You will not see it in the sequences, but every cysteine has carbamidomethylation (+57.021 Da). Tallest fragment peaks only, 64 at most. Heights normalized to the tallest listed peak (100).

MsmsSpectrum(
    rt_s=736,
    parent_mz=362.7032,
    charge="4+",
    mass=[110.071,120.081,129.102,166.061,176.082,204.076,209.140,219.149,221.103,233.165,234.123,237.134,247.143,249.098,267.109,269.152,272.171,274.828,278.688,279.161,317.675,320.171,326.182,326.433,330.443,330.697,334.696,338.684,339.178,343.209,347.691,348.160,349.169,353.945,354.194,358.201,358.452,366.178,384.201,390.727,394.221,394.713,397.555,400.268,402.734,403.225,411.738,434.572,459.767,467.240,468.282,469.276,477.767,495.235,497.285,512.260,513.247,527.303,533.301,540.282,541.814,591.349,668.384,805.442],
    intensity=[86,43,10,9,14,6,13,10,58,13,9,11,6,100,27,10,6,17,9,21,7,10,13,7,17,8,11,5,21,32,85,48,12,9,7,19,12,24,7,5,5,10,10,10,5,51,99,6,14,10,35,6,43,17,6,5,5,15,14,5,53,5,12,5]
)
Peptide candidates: {"EHVFIHERPRK": 0.99}
Mods: none
Formula: C65H102N22O16
Matched intensity: 62%
Cleavages seen: 9 of 10
Neutral mass: 1446.784 Da
Fragment assignments:
  249.098 b2-H2O
  411.738 y6++
  110.071 Imm-H
  541.814 y8++
  403.225 y6-NH3++
  120.081 Imm-F
  468.282 y7++
  343.209 y5++
  267.109 b2
  366.178 b3
  358.201 parent-H2O++++
  330.443 y10++++
  495.235 b4-H2O
  274.828 y6+++
  459.767 y7-NH3++
  533.301 y8-NH3++
  209.140 int. HV-CO
  668.384 y5-NH3
  358.452 parent-NH3++++
  334.696 y5-NH3++
  237.134 int. HV
  219.149 int. VF-CO
  129.102 y1-H2O
  400.268 y3
  278.688 y4++
  330.697 y10++++ isotope
  384.201 int. HVF
  434.572 b10+++
  497.285 int. HVFI
  247.143 int. VF
  402.734 y6-H2O++
  513.247 b4
  805.442 y6-NH3
  591.349 y9++

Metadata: Recorded for this sample: run type: standard. The fragmentation method was HCD. The sample consists of synthetic peptides.